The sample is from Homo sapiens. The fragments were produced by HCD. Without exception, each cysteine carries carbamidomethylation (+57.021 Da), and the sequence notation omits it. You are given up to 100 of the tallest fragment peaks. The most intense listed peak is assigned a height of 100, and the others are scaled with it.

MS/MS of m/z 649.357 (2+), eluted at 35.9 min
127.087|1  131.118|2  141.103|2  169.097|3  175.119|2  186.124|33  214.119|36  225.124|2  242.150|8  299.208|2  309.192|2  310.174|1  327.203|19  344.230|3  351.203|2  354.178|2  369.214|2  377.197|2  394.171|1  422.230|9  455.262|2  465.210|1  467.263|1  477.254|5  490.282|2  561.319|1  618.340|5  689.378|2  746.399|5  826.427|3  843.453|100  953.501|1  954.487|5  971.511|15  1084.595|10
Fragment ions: 175.119 (y1), 186.124 (a2), 214.119 (b2), 242.150 (int. LQ), 299.208 (a3), 309.192 (b3-H2O), 310.174 (b3-NH3), 327.203 (b3), 354.178 (int. QPGA), 377.197 (y3), 422.230 (y9++), 455.262 (b4), 467.263 (int. PGAGAI), 490.282 (y4), 561.319 (y5), 618.340 (y6), 689.378 (y7), 746.399 (y8), 826.427 (y9-NH3), 843.453 (y9), 954.487 (y10-NH3), 971.511 (y10), 1084.595 (y11)
Peptide: NVLQPGAGAIMAR
Est. probability: 99%
Other contenders: none found
Mods: none
Molecular formula: C55H96N18O16S
Theoretical neutral mass: 1296.6972 Da
Cleavages seen: 10 of 12
Order not fixed by the main ion series: N1-V2, M11-A12